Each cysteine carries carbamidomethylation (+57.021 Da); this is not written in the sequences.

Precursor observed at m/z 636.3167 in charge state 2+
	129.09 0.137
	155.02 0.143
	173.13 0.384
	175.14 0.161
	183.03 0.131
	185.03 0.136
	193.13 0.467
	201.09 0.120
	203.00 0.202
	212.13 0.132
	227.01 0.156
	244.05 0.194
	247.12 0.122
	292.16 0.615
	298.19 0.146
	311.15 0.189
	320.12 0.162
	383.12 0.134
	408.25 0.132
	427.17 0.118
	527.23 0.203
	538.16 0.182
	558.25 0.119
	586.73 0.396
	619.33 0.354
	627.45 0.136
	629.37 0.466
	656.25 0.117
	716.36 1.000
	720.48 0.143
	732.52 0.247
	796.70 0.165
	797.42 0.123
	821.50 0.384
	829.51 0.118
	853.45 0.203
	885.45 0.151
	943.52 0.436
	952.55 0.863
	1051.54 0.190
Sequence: EAQNLSAMEIR[Label:13C(6)15N(4)]
Confidence: 99%
Runners-up: none
Modified residues: a heavy SILAC label on R11
Elemental formula: C45[13C]6H88N12[15N]4O19S
Calculated monoisotopic mass: 1270.6215 Da
Explained intensity: 37%
Cleavages seen: 9 of 10
Protein match: Isoleucine--tRNA ligase, mitochondrial (IARS2, Q9NSE4)
Protein positions: 171-181
Species: Homo sapiens
Fragment annotation: 173.13 is a2, 183.03 is b2-H2O, 185.03 is y1, 201.09 is b2, 298.19 is y2, 311.15 is b3-H2O, 427.17 is y3, 538.16 is b5-H2O, 558.25 is y4, 627.45 is precursor-H2O(2+), 629.37 is y5, 716.36 is y6, 829.51 is y7, 943.52 is y8

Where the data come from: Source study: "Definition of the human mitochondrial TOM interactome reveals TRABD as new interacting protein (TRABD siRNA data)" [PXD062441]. Sample origin: Homo sapiens. SILAC-labelled HEK293 Flp-In T-REx cells, siRNA knockdown for 72 h, equal lysate amounts mixed, urea lysis, reduction/alkylation, tryptic in-solution digestion; Vanquish Neo UHPLC coupled to Orbitrap Ascend Tribrid. Recorded for this sample: strain: HEK293 Flp-In T-REx; material: whole cell lysate; medium: SILAC DMEM high glucose with 10% dialyzed FBS; time: 72 h after siRNA transfection; silac mix: TRABD siRNA versus non-targeting siRNA. Cleavage enzyme: trypsin. Spectra were acquired by HCD fragmentation; the instrument was Orbitrap Ascend. Expect fragment mass errors of up to 0.5 m/z.